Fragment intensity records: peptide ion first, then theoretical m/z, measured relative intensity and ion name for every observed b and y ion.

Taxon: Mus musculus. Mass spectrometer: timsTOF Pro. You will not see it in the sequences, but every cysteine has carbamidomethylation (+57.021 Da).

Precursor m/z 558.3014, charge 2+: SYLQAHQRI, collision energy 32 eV
364.187 78 b3
416.262 31 y3
492.245 58 b4
553.320 47 y4
563.282 56 b5
624.358 27 y5
700.341 39 b6
752.416 100 y6
865.500 70 y7
1028.564 16 y8

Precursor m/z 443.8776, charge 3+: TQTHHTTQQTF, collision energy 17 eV
395.193 50 y3
468.220 100 b4
532.249 70 b9(2+)
550.760 51 y9(2+)
582.773 71 b10(2+)
605.279 28 b5
706.327 40 b6
807.374 23 b7
935.433 39 b8

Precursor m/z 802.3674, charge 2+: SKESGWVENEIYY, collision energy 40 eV
345.145 79 y2
345.177 80 b3
432.209 65 b4
675.310 100 b6
701.314 41 y5
774.378 64 b7
903.421 26 b8
1017.464 26 b9

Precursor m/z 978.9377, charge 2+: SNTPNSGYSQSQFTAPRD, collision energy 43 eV
303.130 41 b3
387.199 63 y3
458.236 76 y4
514.226 58 b5
559.283 45 y5
601.258 100 b6
658.279 32 b7
706.352 65 y6
821.342 42 b8
834.410 43 y7
908.374 22 b9
921.442 82 y8
1036.433 22 b10
1049.501 10 y9

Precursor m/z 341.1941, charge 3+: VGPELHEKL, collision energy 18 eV
320.195 19 y5(2+)
383.193 26 b4
384.716 16 y6(2+)
389.239 32 y3
433.243 53 y7(2+)
461.753 100 y8(2+)
526.298 16 y4
639.382 24 y5
768.425 25 y6
865.478 9 y7

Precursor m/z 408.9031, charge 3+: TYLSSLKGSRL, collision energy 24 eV
337.221 12 y6(2+)
375.235 10 y3
378.202 8 b3
380.737 13 y7(2+)
424.253 34 y8(2+)
432.257 36 y4
480.795 100 y9(2+)
552.266 5 b5
560.352 50 y5
562.327 24 y10(2+)
673.436 16 y6
760.468 22 y7
847.500 19 y8
960.584 3 y9

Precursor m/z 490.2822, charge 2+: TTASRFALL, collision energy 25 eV
517.273 55 b5
619.393 82 y5
664.341 8 b6
706.425 65 y6
735.378 44 b7
777.462 100 y7
848.462 55 b8
878.509 40 y8

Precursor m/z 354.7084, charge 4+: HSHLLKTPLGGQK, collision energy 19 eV
300.179 23 y6(2+)
332.193 10 y3
350.703 15 y7(2+)
358.714 22 b6(2+)
362.157 14 b3
389.214 100 y4
409.238 15 b7(2+)
414.751 9 y8(2+)
457.764 9 b8(2+)
471.293 18 y9(2+)
475.241 14 b4
502.298 13 y5
514.306 21 b9(2+)
542.817 13 b10(2+)
571.327 11 b11(2+)
588.325 18 b5
599.351 8 y6
700.399 11 y7
716.420 2 b6
817.468 9 b7
828.494 6 y8
941.578 8 y9
1027.605 12 b9

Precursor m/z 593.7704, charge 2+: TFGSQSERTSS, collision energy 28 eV
306.145 57 b3
450.231 43 y4
521.235 56 b5
579.273 60 y5
666.305 77 y6
737.310 24 b7
794.364 51 y7
881.396 38 y8
893.411 29 b8
938.417 100 y9
1085.486 65 y10

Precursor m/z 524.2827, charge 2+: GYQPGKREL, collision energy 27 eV
349.151 14 b3
417.246 6 y3
446.203 5 b4
545.341 5 y4
602.362 16 y5
631.320 4 b6
699.415 100 y6
787.421 4 b7
827.473 16 y7
990.537 5 y8